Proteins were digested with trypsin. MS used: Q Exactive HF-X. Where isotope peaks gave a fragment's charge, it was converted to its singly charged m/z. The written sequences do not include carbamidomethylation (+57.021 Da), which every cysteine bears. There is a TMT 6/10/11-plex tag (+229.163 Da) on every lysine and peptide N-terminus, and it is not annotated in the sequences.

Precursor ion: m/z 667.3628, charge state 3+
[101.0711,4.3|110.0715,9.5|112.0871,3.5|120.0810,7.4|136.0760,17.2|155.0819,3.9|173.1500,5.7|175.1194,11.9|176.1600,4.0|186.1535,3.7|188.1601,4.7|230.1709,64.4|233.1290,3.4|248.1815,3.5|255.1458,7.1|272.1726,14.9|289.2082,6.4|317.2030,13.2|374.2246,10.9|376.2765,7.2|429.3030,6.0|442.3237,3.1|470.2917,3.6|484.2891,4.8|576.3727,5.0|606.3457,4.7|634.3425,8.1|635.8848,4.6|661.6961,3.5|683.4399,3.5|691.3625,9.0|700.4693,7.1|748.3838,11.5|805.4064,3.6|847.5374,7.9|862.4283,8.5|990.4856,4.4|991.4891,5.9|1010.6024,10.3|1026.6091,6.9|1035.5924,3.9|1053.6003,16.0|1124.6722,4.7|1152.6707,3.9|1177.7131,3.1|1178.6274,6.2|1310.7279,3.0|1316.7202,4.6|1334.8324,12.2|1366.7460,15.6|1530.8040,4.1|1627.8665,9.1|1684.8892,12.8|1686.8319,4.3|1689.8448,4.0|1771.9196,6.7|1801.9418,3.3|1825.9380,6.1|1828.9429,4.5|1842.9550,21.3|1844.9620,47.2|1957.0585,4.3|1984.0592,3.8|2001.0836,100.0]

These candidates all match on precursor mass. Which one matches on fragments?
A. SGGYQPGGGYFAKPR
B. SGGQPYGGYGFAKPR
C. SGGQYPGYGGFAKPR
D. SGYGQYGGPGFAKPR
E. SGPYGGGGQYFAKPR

Best fit: E
In terms of matched b and y ions, the counts are 9 for A, 7 for B, 7 for C, 7 for D and 14 for E.

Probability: 0.99
Matched peaks: cleaved tag at 230.1709, Y immonium at 136.0760, y11 at 1366.7460, y2 at 272.1726, b1 at 317.2030, y1 at 175.1194, b6 at 748.3838, b2 at 374.2246, y6 at 1010.6024, b5 at 691.3625, b8 at 862.4283, b4 at 634.3425, y5 at 847.5374, F immonium at 120.0810, y2-NH3 at 255.1458, y4 at 700.4693, a1 at 289.2082, internal FAK at 576.3727, a4 at 606.3457, b9 at 990.4856, Q immonium at 101.0711, b7 at 805.4064, y4-NH3 at 683.4399, R-NH3 immonium at 112.0871, precursor-NH3+++ at 661.6961